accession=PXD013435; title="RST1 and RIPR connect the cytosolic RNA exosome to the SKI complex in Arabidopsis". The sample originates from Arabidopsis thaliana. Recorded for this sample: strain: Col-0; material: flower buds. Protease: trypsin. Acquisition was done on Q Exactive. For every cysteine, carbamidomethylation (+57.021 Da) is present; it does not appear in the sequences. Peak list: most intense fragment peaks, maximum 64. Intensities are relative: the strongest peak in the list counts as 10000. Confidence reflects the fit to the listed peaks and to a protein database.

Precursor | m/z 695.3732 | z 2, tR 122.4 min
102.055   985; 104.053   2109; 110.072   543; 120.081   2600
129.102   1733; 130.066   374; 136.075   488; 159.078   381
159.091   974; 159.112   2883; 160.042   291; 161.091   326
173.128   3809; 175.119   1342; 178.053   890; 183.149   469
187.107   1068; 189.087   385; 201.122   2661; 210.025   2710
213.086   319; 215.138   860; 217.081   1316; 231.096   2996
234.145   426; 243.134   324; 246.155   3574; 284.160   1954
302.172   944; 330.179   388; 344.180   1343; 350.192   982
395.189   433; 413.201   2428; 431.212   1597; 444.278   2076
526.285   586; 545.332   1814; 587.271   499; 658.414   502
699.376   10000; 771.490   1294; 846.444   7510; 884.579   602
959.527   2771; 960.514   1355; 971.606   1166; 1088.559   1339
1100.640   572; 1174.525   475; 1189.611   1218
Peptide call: SLTEIFPQIDAR [0.75]; or SLTELFPQIDAR [0.25]
Peaks accounted for under the best match:
  175.119 y1
  246.155 y2
  699.376 y6
  350.192 y6^2
  846.444 y7
  959.527 y8
  1189.611 y10
  201.122 b2
  302.172 b3
  431.212 b4
  284.160 b3-H2O
  413.201 b4-H2O
  526.285 b5-H2O
  173.128 a2
  213.086 internal TE-H2O
  215.138 internal LT
  231.096 internal TE
  243.134 internal EI
  344.180 internal LTE
  102.055 imm. E
  120.081 imm. F